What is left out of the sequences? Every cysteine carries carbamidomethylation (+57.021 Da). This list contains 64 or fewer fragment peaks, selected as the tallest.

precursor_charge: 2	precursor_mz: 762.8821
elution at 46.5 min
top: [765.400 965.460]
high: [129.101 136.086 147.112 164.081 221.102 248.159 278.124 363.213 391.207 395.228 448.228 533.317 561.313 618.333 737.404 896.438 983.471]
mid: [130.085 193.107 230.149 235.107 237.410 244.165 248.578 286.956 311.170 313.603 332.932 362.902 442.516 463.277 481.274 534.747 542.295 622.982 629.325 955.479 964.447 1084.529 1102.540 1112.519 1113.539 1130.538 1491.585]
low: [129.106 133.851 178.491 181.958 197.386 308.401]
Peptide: [Delta:H(2)C(2)]-HGGLGLGFMSFFTK [fair]
What each peak is: 129.101 y1-H2O; 130.085 y1-NH3; 136.086 a1; 147.112 y1; 164.081 b1; 193.107 a2; 221.102 b2; 230.149 y2-H2O; 235.107 int SF; 248.159 y2; 278.124 b3; 363.213 a4; 391.207 b4; 395.228 y3; 448.228 b5; 533.317 a6; 542.295 y4; 561.313 b6; 618.333 b7; 629.325 y5; 737.404 a8; 765.400 b8; 896.438 b9; 955.479 a10; 964.447 y8; 965.460 b10-H2O; 983.471 b10; 1102.540 a11; 1130.538 b11

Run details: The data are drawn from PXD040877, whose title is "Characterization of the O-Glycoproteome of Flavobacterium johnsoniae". Organism(s): Flavobacterium johnsoniae UW101. Conditions of this sample: strain: UW101; material: soluble fraction; extract: SDS-PAGE gel bands, trypsin digest. The protease used was trypsin. What were the spectra measured on? Orbitrap Fusion Lumos.